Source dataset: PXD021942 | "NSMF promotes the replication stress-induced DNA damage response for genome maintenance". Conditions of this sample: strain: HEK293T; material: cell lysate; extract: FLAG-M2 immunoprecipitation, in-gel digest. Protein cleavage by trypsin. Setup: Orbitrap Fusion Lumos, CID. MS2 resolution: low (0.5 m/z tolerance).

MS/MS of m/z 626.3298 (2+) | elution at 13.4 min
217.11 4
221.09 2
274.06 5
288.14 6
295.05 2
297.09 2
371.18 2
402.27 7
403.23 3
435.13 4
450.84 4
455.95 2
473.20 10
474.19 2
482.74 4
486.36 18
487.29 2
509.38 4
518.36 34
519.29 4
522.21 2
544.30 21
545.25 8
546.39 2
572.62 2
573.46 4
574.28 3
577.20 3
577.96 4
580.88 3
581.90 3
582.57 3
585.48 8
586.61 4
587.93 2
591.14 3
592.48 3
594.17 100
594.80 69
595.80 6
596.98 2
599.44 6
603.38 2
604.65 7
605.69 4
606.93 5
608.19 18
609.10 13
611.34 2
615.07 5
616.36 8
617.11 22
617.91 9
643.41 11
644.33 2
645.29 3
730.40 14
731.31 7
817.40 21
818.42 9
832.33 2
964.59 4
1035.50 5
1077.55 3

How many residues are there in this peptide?
A total of 12 residues.

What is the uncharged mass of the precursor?
M = (m/z − 1.00728) × 2 = 1250.645 Da.

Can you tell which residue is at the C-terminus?
R, that is, arginine.

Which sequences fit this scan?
{"SEAM(+15.99)SSVAAKVR": "strong, 90%"}

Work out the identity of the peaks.
217.11 b2 | 274.06 y2 | 288.14 b3 | 402.27 y3 | 435.13 b4 | 473.20 y4 | 474.19 y4 M+1 | 482.74 y9^2 | 518.36 y10^2 | 522.21 b5 | 544.30 y5 | 545.25 y5 M+1 | 591.14 b6-H2O | 617.11 parent-H2O^2 | 643.41 y6 | 644.33 y6 M+1 | 730.40 y7 | 731.31 y7 M+1 | 817.40 y8 | 818.42 y8 M+1 | 832.33 b9-H2O | 1035.50 y10 | 1077.55 b11